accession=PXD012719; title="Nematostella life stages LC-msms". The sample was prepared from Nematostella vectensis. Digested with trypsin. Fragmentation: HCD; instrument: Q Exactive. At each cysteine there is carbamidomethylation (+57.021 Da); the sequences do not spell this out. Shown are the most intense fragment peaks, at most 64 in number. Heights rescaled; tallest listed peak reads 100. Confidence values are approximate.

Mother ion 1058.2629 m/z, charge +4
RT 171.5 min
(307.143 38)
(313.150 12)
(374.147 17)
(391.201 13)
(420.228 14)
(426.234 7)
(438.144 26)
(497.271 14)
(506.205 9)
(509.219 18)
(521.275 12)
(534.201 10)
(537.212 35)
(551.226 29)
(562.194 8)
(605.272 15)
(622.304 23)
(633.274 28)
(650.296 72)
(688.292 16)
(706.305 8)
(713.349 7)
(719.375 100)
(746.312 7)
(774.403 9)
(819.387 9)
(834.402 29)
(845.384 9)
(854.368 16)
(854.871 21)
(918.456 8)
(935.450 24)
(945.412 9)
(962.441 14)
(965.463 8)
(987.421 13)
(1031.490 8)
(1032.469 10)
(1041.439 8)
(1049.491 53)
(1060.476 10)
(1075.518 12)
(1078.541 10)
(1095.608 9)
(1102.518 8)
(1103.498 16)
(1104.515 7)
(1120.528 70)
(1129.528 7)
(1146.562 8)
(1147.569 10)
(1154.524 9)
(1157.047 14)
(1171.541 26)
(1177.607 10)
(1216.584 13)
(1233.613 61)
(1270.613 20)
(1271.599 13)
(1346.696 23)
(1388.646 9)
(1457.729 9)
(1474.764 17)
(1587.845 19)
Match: VCNYLPSQIASECNAIVSEYGSTVLQIIANTDPTTLCK (prob. 0.90)
Theoretical neutral mass: 4229.0330 Da
Bonds covered: 17 of 37
Peak assignments: y2 at 307.14; internal-PSQ at 313.15; b3 at 374.15; y3 at 420.23; internal-LPSQ at 426.23; internal-CNY at 438.14; internal-PSQIA at 497.27; a4 at 509.22; y4 at 521.28; b4 at 537.21; internal-CNYL at 551.23; a5 at 622.30; b5-17 at 633.27; b5 at 650.30; y6 at 719.38; y7 at 834.40; y8 at 935.45; b8-17 at 945.41; b8 at 962.44; y9-18 at 1031.49; y9-17 at 1032.47; y9 at 1049.49; b9 at 1075.52; y10-18 at 1102.52; y10-17 at 1103.50; y10 at 1120.53; b10-17 at 1129.53; b10 at 1146.56; y21-17^2+ at 1147.57; y12 at 1346.70; y13-17 at 1457.73; y13 at 1474.76; y14 at 1587.85